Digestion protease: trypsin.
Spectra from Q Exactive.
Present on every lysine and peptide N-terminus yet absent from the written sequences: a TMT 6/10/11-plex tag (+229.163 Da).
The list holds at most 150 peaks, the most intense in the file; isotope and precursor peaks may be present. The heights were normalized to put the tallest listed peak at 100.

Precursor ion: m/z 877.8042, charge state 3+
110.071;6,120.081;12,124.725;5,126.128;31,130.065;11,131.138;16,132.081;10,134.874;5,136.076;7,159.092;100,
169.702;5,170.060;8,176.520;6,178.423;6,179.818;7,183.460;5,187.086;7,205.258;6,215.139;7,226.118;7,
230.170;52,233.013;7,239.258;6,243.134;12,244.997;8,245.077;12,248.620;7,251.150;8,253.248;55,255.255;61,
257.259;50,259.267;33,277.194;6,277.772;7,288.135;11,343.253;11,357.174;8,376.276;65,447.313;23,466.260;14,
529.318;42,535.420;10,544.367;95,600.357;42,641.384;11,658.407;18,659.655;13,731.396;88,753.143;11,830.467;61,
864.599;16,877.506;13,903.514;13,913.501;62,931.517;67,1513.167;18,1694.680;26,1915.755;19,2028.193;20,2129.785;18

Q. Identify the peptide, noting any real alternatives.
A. LADAMVTWIEAWDELNPAK
Assignment confidence: 0.99

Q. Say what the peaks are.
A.
mz,ion
126.128,tag reporter
131.138,tag reporter
159.092,Imm-W
215.139,int. IE-CO
230.170,cleaved tag
243.134,int. IE
245.077,int. DE
288.135,int. TW
343.253,b1
357.174,int. ELN
376.276,y1
447.313,y2
529.318,b3
544.367,y3
600.357,b4
641.384,y4-NH3
658.407,y4
731.396,b5
830.467,b6
903.514,a7
913.501,b7-H2O
931.517,b7

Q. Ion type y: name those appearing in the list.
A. y1, y2, y3 and y4.